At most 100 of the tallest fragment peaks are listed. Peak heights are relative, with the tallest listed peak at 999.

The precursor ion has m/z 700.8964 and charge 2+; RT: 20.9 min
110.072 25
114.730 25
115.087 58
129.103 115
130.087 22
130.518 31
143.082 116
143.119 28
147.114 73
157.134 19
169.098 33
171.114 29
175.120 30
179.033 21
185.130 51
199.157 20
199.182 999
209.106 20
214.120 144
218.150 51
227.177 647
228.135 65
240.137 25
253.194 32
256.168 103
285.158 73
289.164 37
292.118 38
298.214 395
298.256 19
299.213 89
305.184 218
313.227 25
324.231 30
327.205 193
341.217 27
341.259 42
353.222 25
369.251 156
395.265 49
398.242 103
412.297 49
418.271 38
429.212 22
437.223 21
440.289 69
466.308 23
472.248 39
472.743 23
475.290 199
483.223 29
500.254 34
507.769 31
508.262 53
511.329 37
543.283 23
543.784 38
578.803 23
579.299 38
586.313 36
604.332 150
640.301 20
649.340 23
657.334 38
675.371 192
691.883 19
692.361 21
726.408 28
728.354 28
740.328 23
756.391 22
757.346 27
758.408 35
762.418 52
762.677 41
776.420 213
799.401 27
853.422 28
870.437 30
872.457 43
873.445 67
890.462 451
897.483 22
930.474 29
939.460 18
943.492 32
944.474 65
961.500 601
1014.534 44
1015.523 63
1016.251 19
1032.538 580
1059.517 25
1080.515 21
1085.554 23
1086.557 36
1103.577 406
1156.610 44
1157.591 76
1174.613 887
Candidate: LIAAAANTAEGISAK
Estimated probability: 0.99
Modifications: none | Chemical formula: C60H105N17O21 | Calculated monoisotopic mass: 1399.7671 Da | Matched intensity: 83% | Bonds covered: 13 of 14 | Measured neutral mass: 1399.778 Da
Matched peaks: y1 = 147.114, y2 = 218.150, y3 = 305.184, y4 = 418.271, y5 = 475.290, y6 = 604.332, y7 = 675.371, y8 = 776.420, y9 = 890.462, y10 = 961.500, y11 = 1032.538, y12 = 1103.577, y13 = 1174.613, b2 = 227.177, b3 = 298.214, b4 = 369.251, b5 = 440.289, b6 = 511.329, y1-H2O = 129.103, y1-NH3 = 130.087, y8-H2O = 758.408, y9-H2O = 872.457, y9-NH3(2+) = 437.223, y10-H2O = 943.492, y10-NH3 = 944.474, y10-H2O(2+) = 472.248, y10-NH3(2+) = 472.743, y11-H2O = 1014.534, y11-H2O(2+) = 507.769, y11-NH3(2+) = 508.262, y12-NH3 = 1086.557, y12-H2O(2+) = 543.283, y13-H2O = 1156.610, y13-NH3 = 1157.591, y13-H2O(2+) = 578.803, y13-NH3(2+) = 579.299, a2 = 199.182, a4 = 341.259, a5 = 412.297, precursor-H2O(2+) = 691.883, int(AA-CO) = 115.087, int(AA) = 143.082, int(GI-CO) = 143.119, int(IA-CO) = 157.134, int(GI) = 171.114, int(IA) = 185.130, int(AAA) = 214.120, int(IAA) = 256.168, int(AAAA) = 285.158, int(IAAA) = 327.205

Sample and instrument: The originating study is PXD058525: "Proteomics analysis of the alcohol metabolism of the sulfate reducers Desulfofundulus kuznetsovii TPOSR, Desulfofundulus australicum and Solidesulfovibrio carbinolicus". Experimental condition: material: cells; genotype: wild type; treatment: electron donor: methanol; dose: 20 mM; medium: sulfate basal medium with cobalt and vitamin B12; time: mid-exponential phase. For digestion, trypsin was used. Setup: Orbitrap Exploris 480, HCD.